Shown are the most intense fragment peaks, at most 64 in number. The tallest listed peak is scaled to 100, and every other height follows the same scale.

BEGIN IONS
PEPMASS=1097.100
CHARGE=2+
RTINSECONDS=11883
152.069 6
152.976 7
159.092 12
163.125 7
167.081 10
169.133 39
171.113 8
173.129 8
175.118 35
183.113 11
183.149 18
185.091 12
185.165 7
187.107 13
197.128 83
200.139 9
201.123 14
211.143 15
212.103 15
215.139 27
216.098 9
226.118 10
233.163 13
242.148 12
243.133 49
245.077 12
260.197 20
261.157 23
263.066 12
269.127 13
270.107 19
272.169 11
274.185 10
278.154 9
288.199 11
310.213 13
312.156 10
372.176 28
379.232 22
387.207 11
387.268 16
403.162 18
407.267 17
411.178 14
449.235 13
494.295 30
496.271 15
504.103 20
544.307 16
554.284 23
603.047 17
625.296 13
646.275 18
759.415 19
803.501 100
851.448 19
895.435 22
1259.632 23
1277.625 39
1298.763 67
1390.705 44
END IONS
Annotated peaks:
260.197: y2
407.267: y3
494.295: y4
803.501: y7
1298.763: y12
243.133: b2
372.176: b3
895.435: b7
1277.625: b11
1390.705: b12
215.139: a2
270.107: internal-PDG
310.213: internal-IPV
387.207: internal-IC(cam)I
403.162: internal-EIC(cam)
411.178: internal-C(cam)IH
Peptide: ELEIC(cam)IHPDGIIPVLSFLK
Probability: 90%
Modifications: carbamidomethylation on C5 | Formula: C102H165N23O28S | Matched intensity: 42% | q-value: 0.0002 | Protein: NADH dehydrogenase [ubiquinone] iron-sulfur protein 3, mitochondrial (A0A3Q0KJ51) | Position in protein: 74-92 | Species: Schistosoma mansoni | Order not shown by the fragments: E1-L2, I4-H7, P8-I11, P13-L15, L18-K19

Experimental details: The sample derives from Schistosoma mansoni. Recorded for this sample: material: male head; time: adult, 45 days after mouse infection; sex: male. Proteins were proteolysed with trypsin.